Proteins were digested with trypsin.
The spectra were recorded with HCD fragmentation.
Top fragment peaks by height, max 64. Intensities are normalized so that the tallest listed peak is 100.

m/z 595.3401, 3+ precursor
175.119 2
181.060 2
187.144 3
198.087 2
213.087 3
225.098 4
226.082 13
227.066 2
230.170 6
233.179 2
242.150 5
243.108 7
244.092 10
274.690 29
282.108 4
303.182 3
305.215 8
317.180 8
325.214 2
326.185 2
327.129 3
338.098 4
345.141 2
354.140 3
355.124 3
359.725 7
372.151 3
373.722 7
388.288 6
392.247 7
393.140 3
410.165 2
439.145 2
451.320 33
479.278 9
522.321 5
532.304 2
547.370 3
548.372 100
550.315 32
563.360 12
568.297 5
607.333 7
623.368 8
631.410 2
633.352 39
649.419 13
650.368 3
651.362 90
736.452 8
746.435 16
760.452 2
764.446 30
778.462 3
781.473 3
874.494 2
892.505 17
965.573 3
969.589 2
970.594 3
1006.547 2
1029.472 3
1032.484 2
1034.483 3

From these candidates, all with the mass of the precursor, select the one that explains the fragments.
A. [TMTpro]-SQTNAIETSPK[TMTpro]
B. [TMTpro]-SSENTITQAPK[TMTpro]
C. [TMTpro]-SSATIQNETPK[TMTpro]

Candidate C.

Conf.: confident
Identified fragments: 548.37 -> y(2), 651.36 -> b(4), 633.35 -> b(4)-H2O, 451.32 -> y(1), 550.32 -> b(3), 764.45 -> b(5), 274.69 -> y(2)²⁺, 892.51 -> b(6), 746.44 -> b(5)-H2O, 226.08 -> internal NE-H2O, 649.42 -> y(3), 244.09 -> internal NE, 479.28 -> b(2), 623.37 -> a(4), 736.45 -> a(5), 305.22 -> tag ion, 243.11 -> internal QN, 392.25 -> b(1), 242.15 -> internal IQ, 522.32 -> a(3), 372.15 -> internal QNE, 354.14 -> internal QNE-H2O, 778.46 -> y(4), 327.13 -> internal NET-H2O, 760.45 -> y(4)-H2O, 345.14 -> internal NET, 532.30 -> b(3)-H2O, 631.41 -> y(3)-H2O, 1006.55 -> b(7), 325.21 -> y(3)²⁺, 874.49 -> b(6)-H2O